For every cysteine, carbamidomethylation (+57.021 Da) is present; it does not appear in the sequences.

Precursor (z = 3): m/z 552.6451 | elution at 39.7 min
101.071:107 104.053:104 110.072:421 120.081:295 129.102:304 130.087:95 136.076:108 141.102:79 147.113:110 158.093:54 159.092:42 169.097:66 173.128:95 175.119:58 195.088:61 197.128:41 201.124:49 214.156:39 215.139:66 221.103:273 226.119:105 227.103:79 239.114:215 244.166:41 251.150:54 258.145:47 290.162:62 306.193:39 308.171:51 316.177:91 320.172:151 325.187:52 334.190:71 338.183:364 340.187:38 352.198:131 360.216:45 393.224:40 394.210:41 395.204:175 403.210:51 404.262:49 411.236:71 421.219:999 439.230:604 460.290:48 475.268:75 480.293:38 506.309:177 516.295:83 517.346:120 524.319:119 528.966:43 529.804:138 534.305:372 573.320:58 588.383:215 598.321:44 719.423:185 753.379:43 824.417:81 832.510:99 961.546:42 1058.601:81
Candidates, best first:
1) APQLTSPELMALTRK | 99%
Molecular formula: C72H126N20O22S | Monoisotopic mass: 1654.9076 Da | Explained intensity: 25% | Backbone bonds with an ion: 11 of 14 | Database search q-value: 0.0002 | Order taken from the database: Q3-T5, T13-R14
Identified fragments: 129.102 [y1-H2O]; 588.383 [y5]; 719.423 [y6]; 529.804 [y9++]; 517.346 [y4]; 147.113 [y1]; 101.071 [imm(Q)]; 104.053 [imm(M)]; 832.510 [y7]; 130.087 [y1-NH3]; 824.417 [b8]; 1058.601 [y9]; 141.102 [a2]; 169.097 [b2]; 573.320 [y10++]; 404.262 [y3]; 360.216 [y6++]; 598.321 [b6]; 528.966 [y14+++]; 961.546 [y8]

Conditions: Proteolytic enzyme: trypsin. Measured on Q Exactive HF-X.